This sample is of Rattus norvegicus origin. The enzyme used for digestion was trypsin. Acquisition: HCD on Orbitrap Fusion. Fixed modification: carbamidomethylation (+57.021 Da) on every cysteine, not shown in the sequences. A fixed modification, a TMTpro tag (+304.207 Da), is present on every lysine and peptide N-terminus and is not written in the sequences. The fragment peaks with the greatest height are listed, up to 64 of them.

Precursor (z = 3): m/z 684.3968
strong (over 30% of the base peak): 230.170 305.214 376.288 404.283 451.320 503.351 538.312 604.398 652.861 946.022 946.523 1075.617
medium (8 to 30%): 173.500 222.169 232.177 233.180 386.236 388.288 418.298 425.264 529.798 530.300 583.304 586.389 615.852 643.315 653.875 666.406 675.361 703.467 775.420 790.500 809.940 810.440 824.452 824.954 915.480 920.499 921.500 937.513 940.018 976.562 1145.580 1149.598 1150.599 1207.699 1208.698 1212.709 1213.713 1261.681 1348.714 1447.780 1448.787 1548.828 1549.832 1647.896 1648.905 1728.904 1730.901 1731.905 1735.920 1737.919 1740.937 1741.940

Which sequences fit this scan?
VVTVSGEPEQNRK
ID confidence: very high

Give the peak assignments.
305.21 intact tag, 376.29 a1, 404.28 b1, 425.26 y4(2+), 451.32 y1, 503.35 b2, 529.80 y6-NH3(2+), 530.30 y6-NH3(2+) 13C, 538.31 y6(2+), 586.39 b3-H2O, 604.40 b3, 703.47 b4, 790.50 b5, 824.45 y12(2+), 824.95 y12(2+) 13C, 976.56 b7, 1075.62 y6, 1261.68 y8, 1348.71 y9, 1447.78 y10, 1448.79 y10 13C, 1548.83 y11, 1549.83 y11 13C, 1647.90 y12, 1648.91 y12 13C

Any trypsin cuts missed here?
1 skipped, after R12.